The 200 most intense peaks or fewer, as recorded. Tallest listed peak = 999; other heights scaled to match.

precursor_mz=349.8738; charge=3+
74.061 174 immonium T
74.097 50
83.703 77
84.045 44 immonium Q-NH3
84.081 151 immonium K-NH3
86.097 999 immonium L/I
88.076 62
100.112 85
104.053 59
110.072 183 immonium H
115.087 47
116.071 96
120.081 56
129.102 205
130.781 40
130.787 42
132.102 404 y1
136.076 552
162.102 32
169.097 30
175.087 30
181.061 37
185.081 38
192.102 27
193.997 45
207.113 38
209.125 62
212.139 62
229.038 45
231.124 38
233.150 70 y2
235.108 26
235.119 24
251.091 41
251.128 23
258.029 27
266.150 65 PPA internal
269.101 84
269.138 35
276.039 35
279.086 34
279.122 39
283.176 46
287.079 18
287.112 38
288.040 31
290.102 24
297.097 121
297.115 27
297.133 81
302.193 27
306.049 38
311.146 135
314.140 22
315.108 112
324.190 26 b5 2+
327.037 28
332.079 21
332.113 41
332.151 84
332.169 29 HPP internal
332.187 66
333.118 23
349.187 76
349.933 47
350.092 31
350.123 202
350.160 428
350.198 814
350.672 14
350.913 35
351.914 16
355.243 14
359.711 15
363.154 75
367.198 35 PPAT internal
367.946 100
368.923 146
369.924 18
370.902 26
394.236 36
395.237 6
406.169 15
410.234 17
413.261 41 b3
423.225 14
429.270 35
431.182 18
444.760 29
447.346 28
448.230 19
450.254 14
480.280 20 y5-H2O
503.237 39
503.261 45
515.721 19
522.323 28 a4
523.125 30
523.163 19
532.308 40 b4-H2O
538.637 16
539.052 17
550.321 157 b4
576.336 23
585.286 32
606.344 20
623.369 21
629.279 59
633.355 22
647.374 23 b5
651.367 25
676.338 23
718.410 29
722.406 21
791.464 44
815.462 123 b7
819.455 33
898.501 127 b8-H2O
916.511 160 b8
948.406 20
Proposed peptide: RQKHPPATL
Confidence: secure
PTMs: none | Chemical formula: C46H78N16O12 | Calculated monoisotopic mass: 1046.5985 Da | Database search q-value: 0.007 | Observed mass: 1046.600 Da | Stretches of unproven order: R1-K3, P6-A7

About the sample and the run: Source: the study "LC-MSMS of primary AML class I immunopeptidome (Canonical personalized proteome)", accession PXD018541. Source species: Homo sapiens. Sample conditions: material: leukemic blasts; clinical group: acute myeloid leukemia; extract: MHC class I peptides. Enzyme: none (no digestion step). The instrument was Q Exactive HF.